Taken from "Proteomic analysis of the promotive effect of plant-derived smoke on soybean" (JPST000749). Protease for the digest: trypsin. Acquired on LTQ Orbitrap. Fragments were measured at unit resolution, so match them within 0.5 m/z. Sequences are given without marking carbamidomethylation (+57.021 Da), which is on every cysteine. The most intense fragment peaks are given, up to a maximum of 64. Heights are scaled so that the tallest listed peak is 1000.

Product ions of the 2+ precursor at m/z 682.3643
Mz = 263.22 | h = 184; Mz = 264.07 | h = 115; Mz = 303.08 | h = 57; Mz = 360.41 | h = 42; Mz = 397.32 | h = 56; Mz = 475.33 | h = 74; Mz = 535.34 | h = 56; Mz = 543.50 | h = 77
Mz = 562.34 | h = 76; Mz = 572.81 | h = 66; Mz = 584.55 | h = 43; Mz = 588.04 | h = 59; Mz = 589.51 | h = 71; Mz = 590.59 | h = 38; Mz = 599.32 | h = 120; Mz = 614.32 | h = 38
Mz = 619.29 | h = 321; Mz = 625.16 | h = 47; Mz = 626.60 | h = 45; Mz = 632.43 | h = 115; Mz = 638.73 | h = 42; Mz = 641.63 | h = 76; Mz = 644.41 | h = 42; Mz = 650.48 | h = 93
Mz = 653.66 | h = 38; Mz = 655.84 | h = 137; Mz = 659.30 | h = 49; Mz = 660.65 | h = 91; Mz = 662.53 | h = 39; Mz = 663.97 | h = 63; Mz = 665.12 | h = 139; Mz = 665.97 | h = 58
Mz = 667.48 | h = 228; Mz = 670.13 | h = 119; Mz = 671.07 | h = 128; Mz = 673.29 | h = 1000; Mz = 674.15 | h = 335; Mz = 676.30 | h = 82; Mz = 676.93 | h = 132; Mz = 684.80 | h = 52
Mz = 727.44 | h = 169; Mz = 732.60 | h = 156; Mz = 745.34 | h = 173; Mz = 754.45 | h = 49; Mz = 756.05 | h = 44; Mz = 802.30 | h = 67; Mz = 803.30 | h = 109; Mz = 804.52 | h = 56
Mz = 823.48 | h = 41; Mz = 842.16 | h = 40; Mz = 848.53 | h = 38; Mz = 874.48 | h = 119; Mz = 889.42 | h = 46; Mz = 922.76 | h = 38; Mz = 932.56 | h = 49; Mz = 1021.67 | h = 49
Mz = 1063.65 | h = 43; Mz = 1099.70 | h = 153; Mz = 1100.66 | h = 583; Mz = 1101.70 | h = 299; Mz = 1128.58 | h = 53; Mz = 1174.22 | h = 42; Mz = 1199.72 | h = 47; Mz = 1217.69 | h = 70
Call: VGSVFAALGSDGGVK - near certain
Modifications: none; Elemental formula: C60H98N16O20; Error: -0.2 ppm; Stretches of unproven order: V1-V4, G13-V14
Ions assigned: y3 303.08 | y4 360.41 | y5 475.33 | y6 562.34 | y7 619.29 | y8 732.60 | y9 803.30 | y10 874.48 | y11 1021.67 | b7 632.43 | b8 745.34 | b9 802.30 | b10 889.42 | b14 1217.69 | b7-H2O 614.32 | b8-H2O 727.44 | b13-H2O 1100.66 | b14-H2O 1199.72 | p-H2O++ 673.29 | b13-H2O isotope 1101.70